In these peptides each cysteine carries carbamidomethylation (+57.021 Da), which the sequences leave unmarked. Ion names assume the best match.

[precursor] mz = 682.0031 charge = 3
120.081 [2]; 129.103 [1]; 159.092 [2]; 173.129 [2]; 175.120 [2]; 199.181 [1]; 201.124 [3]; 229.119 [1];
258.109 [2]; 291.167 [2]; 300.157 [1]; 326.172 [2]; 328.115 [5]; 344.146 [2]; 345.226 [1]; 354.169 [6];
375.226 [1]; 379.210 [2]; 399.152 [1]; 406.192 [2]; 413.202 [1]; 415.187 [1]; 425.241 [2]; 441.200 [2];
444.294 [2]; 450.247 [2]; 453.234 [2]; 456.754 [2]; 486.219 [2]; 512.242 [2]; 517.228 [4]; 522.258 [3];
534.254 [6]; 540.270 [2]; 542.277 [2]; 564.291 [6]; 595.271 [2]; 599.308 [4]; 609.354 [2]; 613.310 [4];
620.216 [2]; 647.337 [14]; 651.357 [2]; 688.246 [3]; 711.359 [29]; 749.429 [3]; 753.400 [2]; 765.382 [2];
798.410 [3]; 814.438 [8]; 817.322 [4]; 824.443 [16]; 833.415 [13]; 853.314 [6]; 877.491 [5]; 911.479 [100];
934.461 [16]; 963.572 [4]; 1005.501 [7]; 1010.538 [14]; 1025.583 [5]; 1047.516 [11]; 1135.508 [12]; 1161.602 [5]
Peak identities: {"291.167": "y3", "406.192": "y4", "534.254": "y5", "647.337": "y6", "833.415": "y7", "934.461": "y8", "1005.501": "y9", "258.109": "b3", "486.219": "b5", "599.308": "b6", "129.103": "y1-H2O", "517.228": "y5-NH3", "159.092": "imm W"}
Best hit: AADLDLPDDLATWLQDSGK (firm, 99%)
Backbone bonds with an ion: 10 of 18
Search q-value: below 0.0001
Protein: p97 protein (BN1205_055600, B9QIN9)
Location: 518-536
Species: Toxoplasma gondii
Residues the ladder does not order: A1-D3, L4-D5, P7-L10, S17-K19

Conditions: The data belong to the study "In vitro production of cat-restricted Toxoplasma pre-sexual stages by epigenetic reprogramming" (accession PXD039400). Species in the dataset: Homo sapiens and Toxoplasma gondii RH. Conditions of this sample: strain: RH AP2XII-1 mAID / AP2XI-2 mAID; material: infected human foreskin fibroblast cells; genotype: AP2XII-1 and AP2XI-2 conditional double knockdown (auxin-inducible degron); treatment: indole-3-acetic acid (AP2 depletion); time: 48 h; medium: DMEM with 10% fetal bovine serum. Protease used: trypsin. Mass spectrometer used: Q Exactive HF.